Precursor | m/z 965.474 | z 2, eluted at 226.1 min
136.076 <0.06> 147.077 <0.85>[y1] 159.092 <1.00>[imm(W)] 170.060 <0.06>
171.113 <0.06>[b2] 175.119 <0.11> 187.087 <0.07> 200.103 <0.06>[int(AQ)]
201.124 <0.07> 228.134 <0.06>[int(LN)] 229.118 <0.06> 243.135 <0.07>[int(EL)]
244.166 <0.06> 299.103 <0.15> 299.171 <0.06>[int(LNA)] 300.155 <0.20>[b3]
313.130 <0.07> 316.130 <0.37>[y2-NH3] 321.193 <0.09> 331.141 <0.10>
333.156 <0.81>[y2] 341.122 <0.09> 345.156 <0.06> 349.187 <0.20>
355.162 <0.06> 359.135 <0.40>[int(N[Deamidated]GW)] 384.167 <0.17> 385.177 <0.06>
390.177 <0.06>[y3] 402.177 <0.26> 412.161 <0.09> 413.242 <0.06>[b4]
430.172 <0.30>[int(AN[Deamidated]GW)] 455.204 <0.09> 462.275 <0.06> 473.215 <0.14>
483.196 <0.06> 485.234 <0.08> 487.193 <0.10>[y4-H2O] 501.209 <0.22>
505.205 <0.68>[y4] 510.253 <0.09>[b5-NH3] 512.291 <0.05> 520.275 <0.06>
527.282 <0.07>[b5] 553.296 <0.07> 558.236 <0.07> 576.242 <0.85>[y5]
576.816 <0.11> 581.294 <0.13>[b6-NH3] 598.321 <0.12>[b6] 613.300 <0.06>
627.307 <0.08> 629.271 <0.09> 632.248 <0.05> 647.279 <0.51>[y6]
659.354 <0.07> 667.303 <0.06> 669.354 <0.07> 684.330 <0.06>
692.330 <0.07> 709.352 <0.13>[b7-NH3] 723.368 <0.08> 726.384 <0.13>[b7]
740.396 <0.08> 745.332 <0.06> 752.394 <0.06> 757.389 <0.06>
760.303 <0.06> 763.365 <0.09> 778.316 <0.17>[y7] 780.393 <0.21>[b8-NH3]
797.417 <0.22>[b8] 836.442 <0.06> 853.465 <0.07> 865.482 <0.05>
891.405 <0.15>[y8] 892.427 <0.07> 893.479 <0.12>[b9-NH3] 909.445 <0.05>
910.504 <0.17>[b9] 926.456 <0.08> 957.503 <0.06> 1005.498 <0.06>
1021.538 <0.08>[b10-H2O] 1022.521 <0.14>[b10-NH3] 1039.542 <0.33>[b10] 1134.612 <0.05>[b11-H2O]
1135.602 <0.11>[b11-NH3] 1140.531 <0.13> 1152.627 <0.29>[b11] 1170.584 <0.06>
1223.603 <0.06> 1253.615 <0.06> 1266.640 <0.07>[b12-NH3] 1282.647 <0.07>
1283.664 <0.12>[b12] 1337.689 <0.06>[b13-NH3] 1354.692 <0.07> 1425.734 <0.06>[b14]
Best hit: LGELNAQALELMAAN[Deamidated]GWQ - secure, 99%
Chemical formula: C84H132N22O28S
Calculated monoisotopic mass: 1928.9302 Da
Intensity explained: 66%
Bonds covered: 16 of 17

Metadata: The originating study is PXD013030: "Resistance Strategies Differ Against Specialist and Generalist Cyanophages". Protein digestion was performed with trypsin. Instrument = Q Exactive; fragmentation = HCD.